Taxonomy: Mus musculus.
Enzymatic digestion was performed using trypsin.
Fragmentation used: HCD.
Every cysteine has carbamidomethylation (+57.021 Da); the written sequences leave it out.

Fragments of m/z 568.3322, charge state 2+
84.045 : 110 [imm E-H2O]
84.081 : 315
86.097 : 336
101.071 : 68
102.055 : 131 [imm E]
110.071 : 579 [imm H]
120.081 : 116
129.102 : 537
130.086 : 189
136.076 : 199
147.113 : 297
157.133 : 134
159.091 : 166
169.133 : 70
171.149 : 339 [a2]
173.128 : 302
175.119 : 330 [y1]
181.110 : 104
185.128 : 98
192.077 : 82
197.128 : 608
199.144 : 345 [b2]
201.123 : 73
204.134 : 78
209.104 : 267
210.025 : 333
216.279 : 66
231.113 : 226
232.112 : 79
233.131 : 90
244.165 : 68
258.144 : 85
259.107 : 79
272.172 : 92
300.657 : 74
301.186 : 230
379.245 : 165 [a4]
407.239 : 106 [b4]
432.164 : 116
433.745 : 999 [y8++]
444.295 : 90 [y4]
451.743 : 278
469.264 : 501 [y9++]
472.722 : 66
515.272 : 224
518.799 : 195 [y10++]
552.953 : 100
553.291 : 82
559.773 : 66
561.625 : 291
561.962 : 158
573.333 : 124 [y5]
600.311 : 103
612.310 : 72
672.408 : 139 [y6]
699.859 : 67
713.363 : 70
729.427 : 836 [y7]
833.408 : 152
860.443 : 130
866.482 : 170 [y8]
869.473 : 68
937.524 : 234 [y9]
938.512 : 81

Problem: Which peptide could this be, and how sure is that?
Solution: {"VVAHGVEVAVR": "99%"}

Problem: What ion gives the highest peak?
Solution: The ion observed at m/z 433.745 is y8++. It represents the last 8 residues (HGVEVAVR), charge 2+.

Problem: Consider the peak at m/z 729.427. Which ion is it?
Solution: The signal at m/z 729.427 is annotated y7: the last 7 residues (GVEVAVR), charge 1+.

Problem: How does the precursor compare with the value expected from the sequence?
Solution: The mass error is -1.0 ppm, as the calculated m/z is 568.3327.

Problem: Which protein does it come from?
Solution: Mucin-2 (Fcgbp, E9Q9C6), residues 509 to 519.